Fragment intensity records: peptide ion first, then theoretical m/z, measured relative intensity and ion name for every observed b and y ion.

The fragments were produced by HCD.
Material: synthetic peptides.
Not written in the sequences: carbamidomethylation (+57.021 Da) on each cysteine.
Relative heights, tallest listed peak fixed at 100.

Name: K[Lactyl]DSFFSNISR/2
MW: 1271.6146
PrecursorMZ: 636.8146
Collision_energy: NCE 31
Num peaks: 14
175.1190 100 y1
262.1510 35 y2
316.1503 68 b2
375.2350 26 y3
403.1823 49 b3
489.2780 30 y4
506.2427 1 b8++
576.3100 48 y5
697.3192 3 b5
723.3784 43 y6
870.4468 28 y7
957.4789 80 y8
1011.4782 4 b8
1072.5059 36 y9

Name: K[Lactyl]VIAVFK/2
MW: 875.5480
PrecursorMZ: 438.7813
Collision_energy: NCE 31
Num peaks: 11
147.1128 46 y1
294.1812 73 y2
300.1918 46 b2
393.2496 33 y3
413.2758 12 b3
464.2867 41 y4
484.3130 15 b4
577.3708 100 y5
583.3813 5 b5
676.4392 32 y6
730.4498 2 b6

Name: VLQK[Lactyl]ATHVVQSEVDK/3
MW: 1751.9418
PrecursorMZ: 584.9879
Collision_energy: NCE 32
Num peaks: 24
147.1128 100 y1
213.1598 35 b2
262.1397 38 y2
341.2183 3 b3
361.2082 14 y3
425.7427 11 b7++
475.2769 5 b8++
490.2508 8 y4
520.7722 5 y9++
577.2828 16 y5
606.8146 6 y11++
696.8777 1 b12++
705.3414 16 y6
706.8726 33 y12++
746.4119 1 b13++
770.9019 52 y13++
804.4098 19 y7
827.4440 31 y14++
903.4782 12 y8
949.5466 2 b8
1040.5371 6 y9
1141.5848 7 y10
1212.6219 8 y11
1412.7380 2 y12

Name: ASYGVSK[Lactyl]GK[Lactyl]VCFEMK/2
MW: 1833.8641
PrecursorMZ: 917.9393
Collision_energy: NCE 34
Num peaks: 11
147.1128 47 y1
159.0764 20 b2
278.1533 72 y2
322.1397 10 b3
379.1612 100 b4
407.1959 55 y3
478.2296 9 b5
554.2643 66 y4
635.8121 8 y9++
1070.5009 45 y8
1513.7389 28 y12